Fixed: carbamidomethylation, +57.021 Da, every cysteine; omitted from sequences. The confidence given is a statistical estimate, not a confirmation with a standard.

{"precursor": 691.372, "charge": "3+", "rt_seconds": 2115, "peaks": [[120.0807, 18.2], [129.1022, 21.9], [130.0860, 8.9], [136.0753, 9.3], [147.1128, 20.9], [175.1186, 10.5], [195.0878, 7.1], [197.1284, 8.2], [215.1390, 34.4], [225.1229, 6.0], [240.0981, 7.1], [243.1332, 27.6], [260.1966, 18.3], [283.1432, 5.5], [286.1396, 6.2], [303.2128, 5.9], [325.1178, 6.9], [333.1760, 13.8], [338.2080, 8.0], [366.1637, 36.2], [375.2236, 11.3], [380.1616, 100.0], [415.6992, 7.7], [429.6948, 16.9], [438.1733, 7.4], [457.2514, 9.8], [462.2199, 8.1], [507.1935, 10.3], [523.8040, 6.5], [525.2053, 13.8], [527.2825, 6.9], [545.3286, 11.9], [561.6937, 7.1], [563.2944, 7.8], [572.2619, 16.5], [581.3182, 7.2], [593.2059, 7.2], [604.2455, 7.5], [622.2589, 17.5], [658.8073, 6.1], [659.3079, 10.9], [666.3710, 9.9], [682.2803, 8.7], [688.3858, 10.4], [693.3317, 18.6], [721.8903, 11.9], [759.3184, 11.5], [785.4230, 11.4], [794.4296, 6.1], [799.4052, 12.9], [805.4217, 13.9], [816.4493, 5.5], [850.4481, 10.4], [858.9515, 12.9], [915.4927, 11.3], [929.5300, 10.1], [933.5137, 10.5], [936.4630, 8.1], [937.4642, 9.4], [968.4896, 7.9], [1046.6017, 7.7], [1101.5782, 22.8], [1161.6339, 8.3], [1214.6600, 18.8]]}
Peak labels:
* 175.1186 = y1
* 303.2128 = y2
* 563.2944 = y4
* 805.4217 = y6
* 933.5137 = y7
* 1046.6017 = y8
* 523.8040 = y8++
* 1161.6339 = y9
* 581.3182 = y9++
* 666.3710 = y11++
* 794.4296 = y13++
* 858.9515 = y14++
* 915.4927 = y15++
* 243.1332 = b2
* 721.8903 = y12-NH3++
* 785.4230 = y13-H2O++
* 225.1229 = b2-H2O
* 338.2080 = b3-H2O
* 215.1390 = a2
* 286.1396 = internal-GID
Rank 1: ELLEQQGIDIKLEMEKR
P(correct): 0.99
Elemental formula: C89H154N24O30S | Monoisotopic mass: 2071.0983 Da | Intensity explained: 27% | Bonds covered: 11 of 16 | Taxon: Homo sapiens

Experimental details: Proteins were cut into peptides with trypsin. Instrument = Orbitrap Fusion.